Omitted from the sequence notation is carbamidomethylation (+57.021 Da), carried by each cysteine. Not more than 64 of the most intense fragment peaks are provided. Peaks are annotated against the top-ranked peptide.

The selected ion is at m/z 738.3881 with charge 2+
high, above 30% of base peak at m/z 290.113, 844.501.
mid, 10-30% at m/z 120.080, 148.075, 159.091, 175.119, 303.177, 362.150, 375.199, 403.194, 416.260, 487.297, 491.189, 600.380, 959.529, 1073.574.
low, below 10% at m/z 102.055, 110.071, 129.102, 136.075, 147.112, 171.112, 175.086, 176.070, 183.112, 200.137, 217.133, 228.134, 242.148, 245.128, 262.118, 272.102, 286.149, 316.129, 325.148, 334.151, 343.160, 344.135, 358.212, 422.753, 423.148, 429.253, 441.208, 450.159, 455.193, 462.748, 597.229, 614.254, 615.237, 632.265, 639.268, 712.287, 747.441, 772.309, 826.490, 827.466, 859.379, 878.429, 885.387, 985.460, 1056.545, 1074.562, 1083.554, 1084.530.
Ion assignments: 175.119: y1, 303.177: y2, 416.260: y3, 487.297: y4, 600.380: y5, 747.441: y6, 844.501: y7, 422.753: y7^2, 959.529: y8, 1073.574: y9, 176.070: b1, 290.113: b2, 403.194: b3, 632.265: b5, 286.149: y2-NH3, 827.466: y7-NH3, 1056.545: y9-NH3, 272.102: b2-H2O, 614.254: b5-H2O, 615.237: b5-NH3, 712.287: b6-NH3, 148.075: a1, 262.118: a2, 375.199: a3, 200.137: internal NL-CO, 217.133: internal PF-CO, 228.134: internal NL, 242.148: internal LQ, 245.128: internal PF, 343.160: internal LND, 358.212: internal PFL, 429.253: internal PFLA, 120.080: F immonium, 1074.562: y9 13C
Top candidate: [Formyl]-FNLNDPFLALQR
Estimated probability: 85%
Also possible: something unlisted 15%
Modified residues: formylation on the N-terminus | Monoisotopic mass: 1474.7569 Da | Mass error: +3.2 ppm | Explained intensity: 76% | Cleavages seen: 11 of 11 | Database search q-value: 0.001 | Residues the ladder does not order: none

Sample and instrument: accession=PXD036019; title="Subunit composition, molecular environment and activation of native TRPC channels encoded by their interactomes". Organisms in this study: Mus musculus and Rattus norvegicus. The study characterises the subunit composition and interactomes of native TRPC channel complexes in rodent brain by affinity purification of solubilised plasma membrane fractions with TRPC isoform-specific antibodies, followed by LC-MS/MS. Purifications from rat and mouse brain use different detergents, and purifications from TRPC knockout mouse brains serve as specificity controls. Enzyme used for proteolysis: trypsin.